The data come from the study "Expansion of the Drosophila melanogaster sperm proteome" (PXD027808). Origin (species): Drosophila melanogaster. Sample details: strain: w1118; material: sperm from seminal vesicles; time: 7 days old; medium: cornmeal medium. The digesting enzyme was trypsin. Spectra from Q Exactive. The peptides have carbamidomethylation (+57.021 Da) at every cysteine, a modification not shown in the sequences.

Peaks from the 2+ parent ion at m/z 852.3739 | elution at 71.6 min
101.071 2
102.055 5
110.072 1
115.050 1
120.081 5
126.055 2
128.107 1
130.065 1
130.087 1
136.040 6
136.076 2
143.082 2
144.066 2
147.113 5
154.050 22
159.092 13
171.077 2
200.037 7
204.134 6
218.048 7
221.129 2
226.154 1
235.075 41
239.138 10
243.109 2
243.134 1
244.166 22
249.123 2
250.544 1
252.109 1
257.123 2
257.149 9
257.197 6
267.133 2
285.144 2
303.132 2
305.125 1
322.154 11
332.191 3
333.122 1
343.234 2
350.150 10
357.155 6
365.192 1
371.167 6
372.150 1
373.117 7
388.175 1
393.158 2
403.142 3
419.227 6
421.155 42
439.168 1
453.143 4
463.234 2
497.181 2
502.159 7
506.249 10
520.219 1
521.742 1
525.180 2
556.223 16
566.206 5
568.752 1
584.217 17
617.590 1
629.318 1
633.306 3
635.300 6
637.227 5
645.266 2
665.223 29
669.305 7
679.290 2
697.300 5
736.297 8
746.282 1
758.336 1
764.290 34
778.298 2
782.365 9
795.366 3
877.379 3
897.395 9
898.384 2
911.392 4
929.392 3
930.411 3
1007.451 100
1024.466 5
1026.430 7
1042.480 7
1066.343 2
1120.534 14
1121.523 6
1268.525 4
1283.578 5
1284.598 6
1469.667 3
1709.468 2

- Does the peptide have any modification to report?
  Yes, it carries oxidation on M2.

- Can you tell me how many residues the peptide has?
  Peptide length = 13 residues.

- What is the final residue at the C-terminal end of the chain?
  Lysine (K)

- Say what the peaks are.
  y1+ +K = 147.113, y2+ +P = 244.166, y3+ +V = 343.234, y6+ +CEY = 795.366, y8+ +PD = 1007.451, y9+ +I = 1120.534, y11+ +WY = 1469.667, b2+ +SM(ox) = 235.075, b3+ +W = 421.155, b4+ +Y = 584.217, b5+ +I = 697.300, y1-NH3+ = 130.087, y2-H2O+ = 226.154, b2-CH4SO+ = 171.077, b3-CH4SO+ = 357.155, b3-H2O+ = 403.142, b4-CH4SO+ = 520.219, b4-H2O+ = 566.206, b5-CH4SO+ = 633.306, b5-H2O+ = 679.290, a3+ = 393.158, a4+ = 556.223, a5+ = 669.305, int. WY-CO = 322.154, int. WY = 350.150, int. PDC = 373.117, int. CEY = 453.143, int. WYI = 463.234, int. M(ox)WY = 497.181, int. PDCE = 502.159, int. PDCEY = 665.223, int. PDCEYV = 764.290, immonium E = 102.055, immonium Y = 136.076, immonium W = 159.092

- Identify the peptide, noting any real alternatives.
  SM(ox)WYIPDCEYVPK - almost certain, 99%

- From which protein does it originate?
  AT21693p (Dmel\CG2127, Q8T8W0), residues 126 to 138 (shared; other genes: 1).